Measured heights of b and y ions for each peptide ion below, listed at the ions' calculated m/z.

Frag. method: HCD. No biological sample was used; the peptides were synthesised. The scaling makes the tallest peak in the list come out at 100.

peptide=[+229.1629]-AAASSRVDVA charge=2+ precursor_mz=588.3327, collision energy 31
189.123, 3 [y2]; 301.207, 9 [b1]; 372.244, 5 [b2]; 387.227, 6 [b6^2]; 436.761, 3 [b7^2];
443.282, 5 [b3]; 494.275, 100 [b8^2]; 530.314, 5 [b4]; 543.809, 13 [b9^2]; 617.346, 2 [b5];
733.384, 2 [y7]; 804.421, 4 [y8]; 875.458, 7 [y9]

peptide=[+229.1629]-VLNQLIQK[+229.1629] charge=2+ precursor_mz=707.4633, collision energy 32
329.239, 100 [b1]; 376.276, 49 [y1]; 442.323, 61 [b2]; 504.334, 57 [y2]; 556.366, 37 [b3];
617.418, 44 [y3]; 684.424, 43 [b4]; 730.502, 41 [y4]; 797.508, 49 [b5]; 858.561, 24 [y5];
910.592, 32 [b6]; 972.604, 43 [y6]; 1085.688, 55 [y7]

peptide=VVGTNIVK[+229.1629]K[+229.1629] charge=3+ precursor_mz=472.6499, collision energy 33
199.144, 9 [b2]; 256.166, 2 [b3]; 367.270, 10 [y2^2]; 376.276, 12 [y1]; 416.805, 25 [y3^2];
530.368, 20 [y5^2]; 580.892, 8 [y6^2]; 609.403, 100 [y7^2]; 658.937, 9 [y8^2]; 733.534, 1 [y2]

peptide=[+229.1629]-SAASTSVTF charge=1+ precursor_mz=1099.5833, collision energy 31
267.134, 4 [y2]; 317.202, 26 [b1]; 388.239, 50 [b2]; 459.276, 70 [b3]; 546.308, 60 [b4];
647.356, 52 [b5]; 734.388, 100 [b6]; 833.457, 48 [b7]; 934.504, 29 [b8]

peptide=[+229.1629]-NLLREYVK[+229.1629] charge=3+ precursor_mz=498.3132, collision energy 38
238.176, 2 [y2^2]; 344.213, 41 [b1]; 363.745, 34 [b4^2]; 376.276, 100 [y1]; 428.266, 16 [b5^2];
457.297, 77 [b2]; 462.279, 6 [y5^2]; 475.344, 62 [y2]; 509.798, 13 [b6^2]; 518.821, 13 [y6^2];
559.332, 9 [b7^2]; 570.381, 30 [b3]; 575.363, 12 [y7^2]; 638.407, 36 [y3]; 767.450, 22 [y4];
1018.588, 2 [b6]; 1117.657, 2 [b7]

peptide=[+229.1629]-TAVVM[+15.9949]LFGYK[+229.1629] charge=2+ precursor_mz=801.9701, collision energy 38
331.218, 43 [b1]; 376.276, 47 [y1]; 402.255, 79 [b2]; 501.323, 100 [b3]; 539.339, 18 [y2];
596.361, 51 [y3]; 600.392, 55 [b4]; 743.429, 35 [y4]; 747.427, 11 [b5]; 856.513, 19 [y5];
860.511, 5 [b6]; 1003.548, 3 [y6]; 1007.580, 3 [b7]; 1064.601, 1 [b8]; 1102.617, 3 [y7];
1201.685, 1 [y8]; 1272.722, 1 [y9]

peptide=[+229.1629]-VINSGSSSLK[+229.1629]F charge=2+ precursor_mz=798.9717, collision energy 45
329.239, 100 [b1]; 442.323, 25 [b2]; 523.344, 25 [y2]; 556.366, 21 [b3]; 636.428, 8 [y3];
643.398, 7 [b4]; 700.419, 7 [b5]; 723.460, 7 [y4]; 787.451, 6 [b6]; 810.492, 5 [y5];
874.483, 6 [b7]; 897.524, 3 [y6]; 954.546, 4 [y7]; 961.515, 6 [b8]; 1041.578, 5 [y8];
1074.599, 2 [b9]; 1155.621, 3 [y9]; 1268.705, 4 [y10]

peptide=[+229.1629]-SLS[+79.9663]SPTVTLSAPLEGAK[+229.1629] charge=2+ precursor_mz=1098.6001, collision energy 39
317.202, 61 [b1]; 376.276, 70 [y1]; 430.286, 39 [b2]; 447.313, 19 [y2]; 504.334, 75 [y3];
633.377, 29 [y4]; 746.461, 6 [y5]; 843.514, 100 [y6]; 914.551, 23 [y7]; 1001.583, 26 [y8];
1114.667, 8 [y9]; 1215.715, 12 [y10]; 1415.831, 3 [y12]; 1512.883, 3 [y13]

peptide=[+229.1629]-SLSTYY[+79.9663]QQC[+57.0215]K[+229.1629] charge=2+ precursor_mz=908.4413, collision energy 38
317.202, 100 [b1]; 376.276, 79 [y1]; 430.286, 65 [b2]; 517.318, 54 [b3]; 536.306, 53 [y2];
618.366, 47 [b4]; 664.365, 28 [y3]; 781.429, 31 [b5]; 792.424, 33 [y4]; 1024.459, 15 [b6];
1035.453, 16 [y5]; 1152.518, 10 [b7]; 1386.596, 12 [y8]

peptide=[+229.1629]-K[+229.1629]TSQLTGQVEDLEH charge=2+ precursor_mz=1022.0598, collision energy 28
156.077, 31 [y1]; 285.119, 11 [y2]; 398.203, 13 [y3]; 513.230, 9 [y4]; 587.428, 6 [b1];
642.273, 10 [y5]; 651.893, 8 [b8^2]; 688.476, 2 [b2]; 701.427, 9 [b9^2]; 741.341, 5 [y6];
765.948, 12 [b10^2]; 823.462, 57 [b11^2]; 880.004, 33 [b12^2]; 903.566, 4 [b4]; 926.421, 5 [y8];
944.525, 100 [b13^2]; 1016.650, 7 [b5]; 1027.469, 4 [y9]; 1117.698, 6 [b6]; 1140.553, 2 [y10];
1174.720, 2 [b7]; 1302.778, 6 [b8]; 1401.847, 6 [b9]; 1456.691, 2 [y13]; 1530.889, 3 [b10];
1645.916, 5 [b11]; 1759.000, 2 [b12]; 1888.043, 4 [b13]

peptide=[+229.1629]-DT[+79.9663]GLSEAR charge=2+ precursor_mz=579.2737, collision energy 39
175.119, 100 [y1]; 246.156, 56 [y2]; 345.197, 53 [b1]; 462.231, 11 [y4]; 526.211, 9 [b2];
632.336, 44 [y6]; 696.317, 5 [b4]

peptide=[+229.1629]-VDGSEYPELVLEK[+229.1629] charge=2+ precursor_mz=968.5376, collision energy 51
329.239, 61 [b1]; 376.276, 37 [y1]; 444.266, 100 [b2]; 501.287, 34 [b3]; 505.318, 11 [y2];
588.319, 46 [b4]; 618.402, 7 [y3]; 717.362, 51 [b5]; 880.425, 14 [b6]; 977.478, 2 [b7];
1106.520, 4 [b8]